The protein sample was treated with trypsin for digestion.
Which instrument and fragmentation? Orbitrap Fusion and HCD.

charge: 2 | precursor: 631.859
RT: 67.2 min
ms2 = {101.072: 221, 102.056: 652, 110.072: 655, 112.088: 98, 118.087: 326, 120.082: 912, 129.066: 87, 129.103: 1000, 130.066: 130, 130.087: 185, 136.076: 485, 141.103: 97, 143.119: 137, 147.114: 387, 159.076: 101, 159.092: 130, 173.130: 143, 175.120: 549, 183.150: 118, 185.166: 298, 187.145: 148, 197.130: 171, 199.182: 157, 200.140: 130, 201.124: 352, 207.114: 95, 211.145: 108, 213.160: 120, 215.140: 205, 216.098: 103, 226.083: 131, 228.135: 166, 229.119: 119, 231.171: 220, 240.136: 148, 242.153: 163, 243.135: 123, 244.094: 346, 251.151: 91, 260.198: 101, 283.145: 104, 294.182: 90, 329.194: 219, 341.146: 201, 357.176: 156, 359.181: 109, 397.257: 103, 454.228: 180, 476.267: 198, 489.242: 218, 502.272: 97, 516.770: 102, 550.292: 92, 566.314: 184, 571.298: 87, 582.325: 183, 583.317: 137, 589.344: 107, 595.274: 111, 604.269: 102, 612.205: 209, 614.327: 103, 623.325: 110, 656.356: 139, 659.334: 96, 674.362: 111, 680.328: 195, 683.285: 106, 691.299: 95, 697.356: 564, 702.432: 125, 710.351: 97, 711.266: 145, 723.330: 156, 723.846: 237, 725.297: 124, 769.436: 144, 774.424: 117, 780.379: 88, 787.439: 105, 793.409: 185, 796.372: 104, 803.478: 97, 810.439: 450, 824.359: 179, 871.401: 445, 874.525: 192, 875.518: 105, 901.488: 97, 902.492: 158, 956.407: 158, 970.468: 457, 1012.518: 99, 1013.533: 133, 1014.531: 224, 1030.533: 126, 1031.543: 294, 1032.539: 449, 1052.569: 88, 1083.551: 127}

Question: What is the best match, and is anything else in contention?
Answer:
1. AAVM(+15.99)ATLLFPGR: very likely

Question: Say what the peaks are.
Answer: 175.120 (y1), 329.194 (y3), 476.267 (y4), 589.344 (y5), 702.432 (y6), 803.478 (y7), 874.525 (y8), 242.153 (b3), 674.362 (b7), 787.439 (b8), 1031.543 (b10), 502.272 (y9-H2O^2+), 656.356 (b7-H2O), 769.436 (b8-H2O), 1013.533 (b10-H2O), 623.325 (precursor-NH3^2+), 112.088 (Imm-R-NH3), 120.082 (Imm-F)